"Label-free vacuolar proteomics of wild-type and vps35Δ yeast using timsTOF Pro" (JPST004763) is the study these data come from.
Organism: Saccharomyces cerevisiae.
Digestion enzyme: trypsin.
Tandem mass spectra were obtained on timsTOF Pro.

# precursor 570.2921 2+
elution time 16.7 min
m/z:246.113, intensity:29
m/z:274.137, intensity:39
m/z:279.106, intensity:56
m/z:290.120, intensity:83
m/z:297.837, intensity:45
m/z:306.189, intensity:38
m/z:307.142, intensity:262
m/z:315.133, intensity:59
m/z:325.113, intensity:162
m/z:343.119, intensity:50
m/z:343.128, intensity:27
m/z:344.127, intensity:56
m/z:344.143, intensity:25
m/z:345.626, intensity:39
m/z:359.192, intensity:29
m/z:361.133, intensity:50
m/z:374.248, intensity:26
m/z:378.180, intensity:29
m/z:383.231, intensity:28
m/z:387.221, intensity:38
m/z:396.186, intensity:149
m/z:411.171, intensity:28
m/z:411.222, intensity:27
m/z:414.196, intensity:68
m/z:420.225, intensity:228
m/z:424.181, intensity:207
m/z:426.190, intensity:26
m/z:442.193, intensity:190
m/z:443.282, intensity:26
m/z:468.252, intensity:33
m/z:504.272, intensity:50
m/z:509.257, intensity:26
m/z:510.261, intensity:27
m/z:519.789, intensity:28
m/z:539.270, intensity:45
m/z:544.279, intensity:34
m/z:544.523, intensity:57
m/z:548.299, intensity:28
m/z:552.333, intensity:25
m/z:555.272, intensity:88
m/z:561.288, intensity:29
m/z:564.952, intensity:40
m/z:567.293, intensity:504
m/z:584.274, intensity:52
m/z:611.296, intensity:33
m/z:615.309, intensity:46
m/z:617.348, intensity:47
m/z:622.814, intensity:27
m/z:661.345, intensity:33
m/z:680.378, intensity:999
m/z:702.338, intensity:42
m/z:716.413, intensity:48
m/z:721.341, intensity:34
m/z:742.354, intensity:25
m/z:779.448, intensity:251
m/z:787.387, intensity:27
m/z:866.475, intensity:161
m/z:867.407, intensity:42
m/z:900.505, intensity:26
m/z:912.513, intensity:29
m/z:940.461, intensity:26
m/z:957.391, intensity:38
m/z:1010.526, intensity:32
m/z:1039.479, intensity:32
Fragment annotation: 274.137 [int(SSV)], 307.142 [y2], 343.119 [b4-H2O], 361.133 [b4], 387.221 [int(SSVL)], 420.225 [y3], 442.193 [b5-H2O], 468.252 [y8-H2O++], 555.272 [b6-H2O], 561.288 [parent-H2O++], 567.293 [y4], 680.378 [y5], 702.338 [b7-H2O], 779.448 [y6], 866.475 [y7], 1010.526 [y9]
ID: EGSSVLFIC[+57.0215]K
ID confidence: 99%
Precursor mass error: +0.4 ppm
Share of listed intensity explained: 58%
Bonds covered: 7 of 9
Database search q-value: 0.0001
Protein match: ATP-dependent RNA helicase MSS116, mitochondrial (MSS116, P15424)
Location: 473-482
Taxon: Saccharomyces cerevisiae
Order taken from the database: G2-S3, C9-K10